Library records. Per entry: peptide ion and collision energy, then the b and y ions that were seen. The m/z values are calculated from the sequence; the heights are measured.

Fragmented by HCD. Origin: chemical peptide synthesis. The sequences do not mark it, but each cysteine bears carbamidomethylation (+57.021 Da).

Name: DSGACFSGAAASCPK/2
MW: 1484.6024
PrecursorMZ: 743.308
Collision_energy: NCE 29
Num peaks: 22
147.113 2 y1
203.066 4 b2
244.166 23 y2
260.088 24 b3
331.125 29 b4
404.196 16 y3
491.155 14 b5
491.228 16 y4
562.265 24 y5
578.250 10 y11 2+
633.302 32 y6
638.224 8 b6
704.340 14 y7
761.361 60 y8
782.277 2 b8
848.393 100 y9
853.315 3 b9
924.352 3 b10
995.461 68 y10
1155.492 43 y11
1226.529 3 y12
1283.551 2 y13

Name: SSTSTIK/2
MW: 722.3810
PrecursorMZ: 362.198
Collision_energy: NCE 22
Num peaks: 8
147.113 11 y1
175.071 39 b2
260.197 5 y2
318.682 6 y6 2+
361.245 4 y3
448.277 22 y4
549.324 100 y5
636.356 30 y6

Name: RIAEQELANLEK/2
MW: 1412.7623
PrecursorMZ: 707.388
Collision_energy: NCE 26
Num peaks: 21
147.113 57 y1
276.155 43 y2
364.190 8 b6 2+
389.239 26 y3
420.732 24 b7 2+
456.251 22 b8 2+
470.272 16 b4
503.282 22 y4
513.272 46 b9 2+
569.814 46 b10 2+
574.320 19 y5
598.331 8 b5
687.404 18 y6
727.373 45 b6
816.446 8 y7
840.457 38 b7
911.495 61 b8
944.505 10 y8
1025.537 86 b9
1138.621 71 b10
1267.664 100 b11

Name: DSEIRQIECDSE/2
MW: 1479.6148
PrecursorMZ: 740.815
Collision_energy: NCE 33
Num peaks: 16
148.060 78 y1
203.066 31 b2
235.092 58 y2
332.109 44 b3
350.119 7 y3
365.180 6 b6 2+
510.150 10 y4
601.294 36 b5
729.353 50 b6
842.437 61 b7
971.479 100 b8
1036.436 18 y8
1131.510 23 b9
1149.521 7 y9
1246.537 41 b10
1333.569 5 b11

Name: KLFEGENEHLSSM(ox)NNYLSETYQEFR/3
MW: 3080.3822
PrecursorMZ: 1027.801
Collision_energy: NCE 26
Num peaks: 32
175.119 14 y1
242.186 10 b2
322.187 22 y2
389.255 6 b3
451.230 10 y3
518.297 15 b4
542.757 37 b9 2+
579.289 13 y4
599.299 24 b10 2+
642.815 23 b11 2+
686.331 9 b12 2+
704.361 8 b6
742.352 24 y5
759.848 13 b13 2+
816.870 18 b14 2+
843.400 25 y6
873.891 41 b15 2+
955.423 70 b16 2+
972.442 23 y7
1011.965 48 b17 2+
1055.481 13 b18 2+
1059.474 100 y8
1067.979 8 y17 2+
1084.506 11 b9
1120.002 10 b19 2+
1172.558 56 y9
1189.521 8 y19 2+
1197.590 11 b10
1282.553 11 y21 2+
1335.622 13 y10
1420.609 15 y23 2+
1477.151 8 y24 2+

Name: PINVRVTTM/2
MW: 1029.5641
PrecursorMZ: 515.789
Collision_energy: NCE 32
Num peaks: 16
150.058 8 y1
211.144 12 b2
251.106 7 y2
290.682 3 b5 2+
325.187 6 b3
340.216 2 b6 2+
390.740 3 b7 2+
441.264 1 b8 2+
580.357 3 b5
607.323 7 y5
679.425 2 b6
706.392 11 y6
780.473 6 b7
820.435 100 y7
881.520 3 b8
933.519 37 y8

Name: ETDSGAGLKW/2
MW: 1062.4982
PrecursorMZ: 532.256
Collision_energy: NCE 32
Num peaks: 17
205.097 38 y1
231.098 14 b2
333.192 100 y2
346.124 3 b3
359.698 3 y7 2+
433.157 1 b4
446.276 10 y3
467.735 1 y9 2+
503.298 55 y4
561.215 1 b6
574.335 29 y5
618.237 3 b7
631.356 68 y6
718.388 48 y7
731.321 2 b8
833.415 53 y8
934.463 10 y9

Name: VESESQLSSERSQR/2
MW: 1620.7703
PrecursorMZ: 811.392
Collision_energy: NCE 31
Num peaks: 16
175.119 24 y1
229.118 19 b2
390.210 13 y3
445.193 4 b4
545.784 3 y9 2+
546.311 20 y4
589.300 58 y10 2+
653.821 5 y11 2+
660.284 4 b6
697.337 100 y12 2+
761.858 3 y13 2+
762.385 5 y6
773.368 9 b7
849.417 3 y7
1232.575 4 b11
1447.666 12 b13

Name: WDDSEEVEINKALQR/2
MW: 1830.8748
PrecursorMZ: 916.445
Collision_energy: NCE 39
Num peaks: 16
175.119 81 y1
302.114 10 b2
303.178 14 y2
416.262 29 y3
417.140 15 b3
487.299 38 y4
615.394 26 y5
729.437 76 y6
842.521 71 y7
971.563 100 y8
1070.632 67 y9
1199.674 47 y10
1328.717 13 y11
1415.749 29 y12
1530.776 15 y13
1645.803 7 y14

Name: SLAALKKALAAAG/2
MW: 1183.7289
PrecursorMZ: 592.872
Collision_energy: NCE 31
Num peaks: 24
147.076 23 y2
201.123 100 b2
218.114 14 y3
272.160 71 b3
289.151 8 y4
343.198 46 b4
456.282 10 b5
457.295 15 y10 2+
484.319 7 b10 2+
492.814 50 y11 2+
519.837 16 b11 2+
549.356 6 y12 2+
555.356 17 b12 2+
584.377 6 b6
601.367 14 y7
712.472 3 b7
729.462 24 y8
783.509 9 b8
842.546 17 y9
896.593 12 b9
913.583 11 y10
967.630 12 b10
984.620 20 y11
1038.667 5 b11

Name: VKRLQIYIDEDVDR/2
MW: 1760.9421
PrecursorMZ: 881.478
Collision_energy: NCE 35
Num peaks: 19
175.119 100 y1
228.171 4 b2
290.146 5 y2
384.272 10 b3
389.214 56 y3
504.241 11 y4
625.414 7 b5
633.284 43 y5
738.498 5 b6
748.311 10 y6
901.562 8 b7
1024.458 18 y8
1129.673 31 b9
1137.542 9 y9
1258.715 6 b10
1265.601 7 y10
1373.742 35 b11
1378.685 15 y11
1587.838 17 b13

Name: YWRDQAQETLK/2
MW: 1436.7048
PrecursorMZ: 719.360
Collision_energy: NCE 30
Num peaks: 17
147.113 100 y1
260.197 70 y2
361.245 52 y3
474.720 33 b7 2+
490.287 10 y4
506.251 8 b3
539.241 29 b8 2+
589.765 31 b9 2+
621.278 24 b4
749.337 9 b5
817.441 8 y7
820.374 39 b6
932.468 11 y8
948.432 47 b7
1077.475 69 b8
1178.522 82 b9
1291.607 72 b10